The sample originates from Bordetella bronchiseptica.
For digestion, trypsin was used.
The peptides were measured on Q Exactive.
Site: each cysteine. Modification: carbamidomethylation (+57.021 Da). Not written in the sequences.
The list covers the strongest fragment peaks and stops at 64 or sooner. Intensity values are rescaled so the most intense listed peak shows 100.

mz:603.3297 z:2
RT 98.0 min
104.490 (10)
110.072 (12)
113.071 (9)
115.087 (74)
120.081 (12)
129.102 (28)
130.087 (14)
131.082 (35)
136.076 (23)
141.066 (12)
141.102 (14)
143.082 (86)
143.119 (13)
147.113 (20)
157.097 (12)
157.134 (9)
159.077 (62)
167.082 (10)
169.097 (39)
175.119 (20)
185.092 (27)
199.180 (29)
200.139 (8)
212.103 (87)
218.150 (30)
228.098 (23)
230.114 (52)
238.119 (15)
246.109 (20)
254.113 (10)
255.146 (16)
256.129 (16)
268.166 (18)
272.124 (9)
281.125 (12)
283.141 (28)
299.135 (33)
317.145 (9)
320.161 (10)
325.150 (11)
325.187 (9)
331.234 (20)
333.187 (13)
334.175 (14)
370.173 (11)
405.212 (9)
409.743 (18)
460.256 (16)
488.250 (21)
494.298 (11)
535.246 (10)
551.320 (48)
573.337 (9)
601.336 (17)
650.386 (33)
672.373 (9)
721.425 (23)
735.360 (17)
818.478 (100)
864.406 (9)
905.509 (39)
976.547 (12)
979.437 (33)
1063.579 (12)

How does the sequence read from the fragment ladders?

With m/z 603.3297 and charge 2+, the precursor has a neutral mass of 1204.645 Da.

y series, C-terminal residue first, counted from water plus a proton (19.018):
y1 147.113: +128.095 = K
y2 218.150: +71.037 = A
y3 331.234: +113.084 = L/I
y4 494.298: +163.064 = Y
y5 551.320: +57.022 = G
y6 650.386: +99.066 = V
y7 721.425: +71.039 = A
y8 818.478: +97.053 = P
y9 905.509: +87.031 = S
y10 976.547: +71.038 = A
y11 1063.579: +87.032 = S
Subtracting the last y ion from MH+: 142.07 = a mass that would fit A + A

b series from the N-terminal end, starting value H+ (1.007):
b2 143.082: +142.075 = a mass that would fit A + A
b3 230.114: +87.032 = S

So far the sequence reads <gap 142.075>SASPAVGYLAK, with masses in place of the unread parts. Leu and Ile weigh the same, so both are written L.

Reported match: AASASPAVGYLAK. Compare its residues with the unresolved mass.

142.075: AA, 142.074 by calculation
Calculated mass 1204.645 Da; observed 1204.645 Da.

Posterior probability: 99%
Labelled peaks:
- 115.09: a2
- 129.10: y1-18
- 130.09: y1-17
- 131.08: internal AS-28
- 136.08: immonium Y
- 141.07: internal AS-18
- 141.10: internal PA-28
- 143.08: b2
- 147.11: y1
- 157.10: internal VG
- 159.08: internal AS
- 167.08: internal SP-18
- 169.10: internal PA
- 185.09: internal SP
- 200.14: y2-18
- 212.10: b3-18
- 218.15: y2
- 228.10: internal SAS-18
- 230.11: b3
- 238.12: internal ASP-18
- 246.11: internal SAS
- 256.13: internal ASP
- 268.17: internal PAV
- 283.14: b4-18
- 317.15: internal ASAS
- 320.16: internal VGY
- 325.19: internal PAVG
- 331.23: y3
- 334.18: internal GYL
- 370.17: b5-18
- 405.21: internal GYLA
- 409.74: y8(2+)
- 488.25: internal PAVGY
- 494.30: y4
- 551.32: y5
- 601.34: internal PAVGYL
- 650.39: y6
- 721.43: y7
- 818.48: y8
- 905.51: y9
- 976.55: y10
- 1063.58: y11